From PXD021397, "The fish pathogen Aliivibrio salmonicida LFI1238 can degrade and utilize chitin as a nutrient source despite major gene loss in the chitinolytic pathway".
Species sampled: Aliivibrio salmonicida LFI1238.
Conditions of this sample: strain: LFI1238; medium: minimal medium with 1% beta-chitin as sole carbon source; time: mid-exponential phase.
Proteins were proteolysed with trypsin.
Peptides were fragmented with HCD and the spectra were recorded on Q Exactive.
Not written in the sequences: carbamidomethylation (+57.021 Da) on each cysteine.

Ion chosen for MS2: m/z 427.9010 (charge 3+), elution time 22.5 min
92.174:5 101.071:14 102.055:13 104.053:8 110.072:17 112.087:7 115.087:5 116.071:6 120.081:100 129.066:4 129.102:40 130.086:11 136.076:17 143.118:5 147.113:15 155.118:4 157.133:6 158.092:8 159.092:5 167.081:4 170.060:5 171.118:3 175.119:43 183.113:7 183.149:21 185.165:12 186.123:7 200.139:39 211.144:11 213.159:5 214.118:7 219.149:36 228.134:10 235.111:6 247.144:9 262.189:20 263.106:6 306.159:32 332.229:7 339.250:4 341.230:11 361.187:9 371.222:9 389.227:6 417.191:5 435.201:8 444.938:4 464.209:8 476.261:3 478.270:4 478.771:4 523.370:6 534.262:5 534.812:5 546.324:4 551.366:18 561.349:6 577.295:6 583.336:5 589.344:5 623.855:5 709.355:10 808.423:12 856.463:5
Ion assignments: 147.113 is y1, 332.229 is y3, 546.324 is y5, 709.355 is y6, 808.423 is y7, 247.144 is b2, 361.187 is b3, 129.102 is y1-H2O, 130.086 is y1-NH3, 219.149 is a2, 104.053 is immonium M, 120.081 is immonium F
Proposed peptide: FVNIVM[Dioxidation]VDGKK [moderate, 75%]
Observed mass: 1280.681 Da